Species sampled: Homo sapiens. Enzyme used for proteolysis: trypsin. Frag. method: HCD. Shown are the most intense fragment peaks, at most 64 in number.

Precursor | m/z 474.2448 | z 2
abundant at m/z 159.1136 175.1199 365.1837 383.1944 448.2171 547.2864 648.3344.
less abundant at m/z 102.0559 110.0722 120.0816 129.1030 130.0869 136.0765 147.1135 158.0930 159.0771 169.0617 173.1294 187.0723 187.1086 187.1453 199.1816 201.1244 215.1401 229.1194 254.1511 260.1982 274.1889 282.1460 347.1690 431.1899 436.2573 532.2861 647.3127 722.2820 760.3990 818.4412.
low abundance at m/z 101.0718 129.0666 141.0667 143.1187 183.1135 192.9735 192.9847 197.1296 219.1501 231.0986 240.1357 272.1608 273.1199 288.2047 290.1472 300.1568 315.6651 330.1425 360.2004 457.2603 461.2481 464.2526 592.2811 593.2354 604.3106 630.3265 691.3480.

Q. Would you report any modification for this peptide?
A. Yes, specifically deamidation on N8.

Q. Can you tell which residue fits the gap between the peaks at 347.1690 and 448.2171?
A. The observed gap, 101.0481, agrees with the residue mass of threonine (T), 101.0477.

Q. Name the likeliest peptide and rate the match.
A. EGITVTGN[+0.9840]R
P(correct): 99%

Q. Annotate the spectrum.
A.
448.2171  y4+
648.3344  y6+
547.2864  y5+
175.1199  y1+
383.1944  b4-H2O+
187.0723  b2+
347.1690  y3+
173.1294  internal TV-CO
201.1244  internal TV
169.0617  b2-H2O+
215.1401  internal IT
102.0559  a1+
187.1453  internal IT-CO
282.1460  b3-H2O+
818.4412  y8+
431.1899  y4-NH3+
159.0771  a2+
158.0930  y1-NH3+
272.1608  a3+
300.1568  b3+
197.1296  internal IT-H2O
630.3265  y6-H2O+
315.6651  y6-H2O++
183.1135  internal TV-H2O
273.1199  y2-NH3+
330.1425  y3-NH3+
290.1472  y2+

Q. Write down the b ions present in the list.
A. b2 and b3.

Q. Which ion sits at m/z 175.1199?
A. Peak m/z 175.1199 -> y1+: the last residue (R), charge 1+.